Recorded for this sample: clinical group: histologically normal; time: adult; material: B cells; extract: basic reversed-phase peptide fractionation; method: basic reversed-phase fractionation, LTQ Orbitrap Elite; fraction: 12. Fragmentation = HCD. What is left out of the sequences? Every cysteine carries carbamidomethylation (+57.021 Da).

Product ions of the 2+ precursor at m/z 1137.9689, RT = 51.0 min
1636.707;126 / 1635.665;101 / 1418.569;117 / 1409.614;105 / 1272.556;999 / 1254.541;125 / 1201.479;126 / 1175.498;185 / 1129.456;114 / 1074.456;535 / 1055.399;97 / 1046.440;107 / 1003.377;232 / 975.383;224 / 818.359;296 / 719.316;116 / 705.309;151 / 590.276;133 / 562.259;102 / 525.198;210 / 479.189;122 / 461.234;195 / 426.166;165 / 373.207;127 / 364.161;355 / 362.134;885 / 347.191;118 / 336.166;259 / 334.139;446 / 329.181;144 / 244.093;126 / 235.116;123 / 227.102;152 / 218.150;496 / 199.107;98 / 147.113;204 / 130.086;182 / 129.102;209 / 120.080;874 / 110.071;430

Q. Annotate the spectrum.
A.
| m/z | ion |
|---|---|
| 147.11 | y1 |
| 218.15 | y2 |
| 347.19 | y3 |
| 461.23 | y4 |
| 590.28 | y5 |
| 719.32 | y6 |
| 1074.46 | y9 |
| 1175.50 | y10 |
| 1272.56 | y11 |
| 1409.61 | y12 |
| 705.31 | y12^2 |
| 818.36 | y14^2 |
| 362.13 | b3 |
| 525.20 | b4 |
| 1003.38 | b8 |
| 1201.48 | b10 |
| 129.10 | y1-18 |
| 130.09 | y1-17 |
| 329.18 | y3-18 |
| 1254.54 | y11-18 |
| 334.14 | a3 |
| 975.38 | a8 |
| 1129.46 | precursor-17^2 |
| 199.11 | internal PT |
| 227.10 | internal PE |
| 235.12 | internal HP |
| 244.09 | internal EN |
| 336.17 | internal HPT |
| 364.16 | internal PEH |
| 426.17 | internal DFY |
| 479.19 | internal DPEH |
| 562.26 | internal PEHPT |
| 110.07 | H immonium |
| 120.08 | F immonium |

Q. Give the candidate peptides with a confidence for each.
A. [Acetyl]-GDFYDPEHPTPEEEENEAK
Certainty: 99%
Next best: none

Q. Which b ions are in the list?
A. b3, b4, b8 and b10.

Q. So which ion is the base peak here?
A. Ion y11 is the peak at m/z 1272.556: the last 11 residues (PTPEEEENEAK), charge 1+.

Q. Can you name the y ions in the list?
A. y1, y2, y3, y4, y5, y6, y9, y10, y11, y12 and y14.